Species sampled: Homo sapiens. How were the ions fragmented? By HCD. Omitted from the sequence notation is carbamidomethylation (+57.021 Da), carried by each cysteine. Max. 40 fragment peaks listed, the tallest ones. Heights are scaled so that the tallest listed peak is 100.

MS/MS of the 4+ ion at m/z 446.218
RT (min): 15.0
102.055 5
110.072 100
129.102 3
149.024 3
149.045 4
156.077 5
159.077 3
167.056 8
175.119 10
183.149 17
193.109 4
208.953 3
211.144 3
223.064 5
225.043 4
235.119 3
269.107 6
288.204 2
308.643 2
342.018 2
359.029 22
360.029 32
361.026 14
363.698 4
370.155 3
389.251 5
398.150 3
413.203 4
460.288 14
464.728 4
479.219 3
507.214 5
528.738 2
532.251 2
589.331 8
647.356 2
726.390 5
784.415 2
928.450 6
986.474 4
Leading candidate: HMTHHPISDHEATLR [0.99]
Mods: none | Molecular formula: C75H116N26O23S | Monoisotopic mass: 1780.8427 Da | Intensity explained: 62% | Bond coverage: 10 of 14 | Measured neutral mass: 1780.843 Da
Annotated peaks:
102.055 5 "imm. E"
110.072 100 "imm. H"
129.102 3 "?"
149.024 3 "?"
149.045 4 "?"
156.077 5 "?"
159.077 3 "?"
167.056 8 "?"
175.119 10 "y1"
183.149 17 "internal PI-28"
193.109 4 "?"
208.953 3 "?"
211.144 3 "internal PI"
223.064 5 "?"
225.043 4 "?"
235.119 3 "internal HP"
269.107 6 "b2"
288.204 2 "y2"
308.643 2 "?"
342.018 2 "?"
359.029 22 "?"
360.029 32 "?"
361.026 14 "?"
363.698 4 "y6(2+)"
370.155 3 "b3"
389.251 5 "y3"
398.150 3 "?"
413.203 4 "internal PISD"
460.288 14 "y4"
464.728 4 "y8(2+)"
479.219 3 "a4"
507.214 5 "b4"
528.738 2 "b9(2+)"
532.251 2 "?"
589.331 8 "y5"
647.356 2 "?"
726.390 5 "y6"
784.415 2 "?"
928.450 6 "y8"
986.474 4 "?"